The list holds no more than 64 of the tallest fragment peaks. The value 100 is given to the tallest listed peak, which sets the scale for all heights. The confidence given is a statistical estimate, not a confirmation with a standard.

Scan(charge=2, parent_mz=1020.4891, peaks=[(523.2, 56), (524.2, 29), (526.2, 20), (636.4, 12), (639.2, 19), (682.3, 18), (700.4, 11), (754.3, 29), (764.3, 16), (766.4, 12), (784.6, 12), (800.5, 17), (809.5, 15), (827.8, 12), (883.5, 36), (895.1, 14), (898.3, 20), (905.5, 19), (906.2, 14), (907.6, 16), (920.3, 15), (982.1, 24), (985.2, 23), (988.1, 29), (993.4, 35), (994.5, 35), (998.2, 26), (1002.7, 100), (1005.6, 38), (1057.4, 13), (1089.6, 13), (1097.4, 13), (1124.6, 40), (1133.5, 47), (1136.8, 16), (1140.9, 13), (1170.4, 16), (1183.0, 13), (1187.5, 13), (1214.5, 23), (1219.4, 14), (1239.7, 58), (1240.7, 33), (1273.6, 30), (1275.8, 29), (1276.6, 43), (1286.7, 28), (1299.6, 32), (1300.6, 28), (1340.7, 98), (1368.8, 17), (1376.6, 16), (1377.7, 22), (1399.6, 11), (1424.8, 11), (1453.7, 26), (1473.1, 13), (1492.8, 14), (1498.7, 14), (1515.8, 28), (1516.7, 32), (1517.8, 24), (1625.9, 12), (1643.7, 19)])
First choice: ELESQISELQEDLESER[Label:13C(6)], probability 0.99
PTMs: a heavy SILAC label on R17; Error: -0.1 ppm; Backbone bonds with an ion: 7 of 16; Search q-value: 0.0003; Species: Homo sapiens
What each peak is: y4 at 526.2 | b6 at 700.4 | y6 at 754.3 | y7 at 883.5 | y8-NH3 at 994.5 | y9 at 1124.6 | b11 at 1286.7 | y11 at 1340.7 | y12 at 1453.7 | b14 at 1643.7

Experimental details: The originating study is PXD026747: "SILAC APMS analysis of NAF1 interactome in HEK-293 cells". The sample was taken from Homo sapiens. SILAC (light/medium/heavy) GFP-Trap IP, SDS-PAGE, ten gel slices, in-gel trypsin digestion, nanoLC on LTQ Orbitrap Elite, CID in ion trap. Recorded for this sample: strain: Flp-In T-REx 293; material: cells; time: 3 h induction. The protein sample was treated with trypsin for digestion. The measurements were made on LTQ Orbitrap Elite. Expect fragment mass errors of up to 0.5 m/z.